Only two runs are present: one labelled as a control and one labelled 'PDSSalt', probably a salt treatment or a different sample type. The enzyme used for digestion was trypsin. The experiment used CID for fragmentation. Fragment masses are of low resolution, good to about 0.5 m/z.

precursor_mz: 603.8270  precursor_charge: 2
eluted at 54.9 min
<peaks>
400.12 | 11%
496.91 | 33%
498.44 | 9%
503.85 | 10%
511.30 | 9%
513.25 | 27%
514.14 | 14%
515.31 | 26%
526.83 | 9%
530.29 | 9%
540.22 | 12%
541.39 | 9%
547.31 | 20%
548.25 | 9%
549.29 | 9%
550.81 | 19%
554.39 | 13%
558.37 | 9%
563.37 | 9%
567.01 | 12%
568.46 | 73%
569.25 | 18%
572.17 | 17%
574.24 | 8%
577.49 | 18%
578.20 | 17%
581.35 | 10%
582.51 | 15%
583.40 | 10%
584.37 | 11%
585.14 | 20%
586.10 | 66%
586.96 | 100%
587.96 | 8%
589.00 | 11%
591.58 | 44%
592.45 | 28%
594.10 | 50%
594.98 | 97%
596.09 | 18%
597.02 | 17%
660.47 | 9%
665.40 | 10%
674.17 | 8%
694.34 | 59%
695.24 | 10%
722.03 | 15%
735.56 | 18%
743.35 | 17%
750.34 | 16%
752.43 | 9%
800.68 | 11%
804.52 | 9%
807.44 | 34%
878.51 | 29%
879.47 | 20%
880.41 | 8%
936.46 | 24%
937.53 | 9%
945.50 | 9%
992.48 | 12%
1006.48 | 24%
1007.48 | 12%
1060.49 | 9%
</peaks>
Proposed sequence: VTGAAIFDAVSR (0.99)
PTMs: none | Chemical formula: C53H87N15O17 | Calculated mass: 1205.6404 Da | Mass error: -0.8 ppm | Matched intensity: 30% | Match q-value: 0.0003
Fragment annotation: b5 400.12, y10^2 503.85, b6 513.25, y5-17 530.29, y5 547.31, y5 iso1 548.25, y11^2 554.39, parent-18^2 594.98, y6 694.34, y6 iso1 695.24, y7 807.44, y8 878.51, y8 iso1 879.47, b10 945.50, y10 1006.48, y10 iso1 1007.48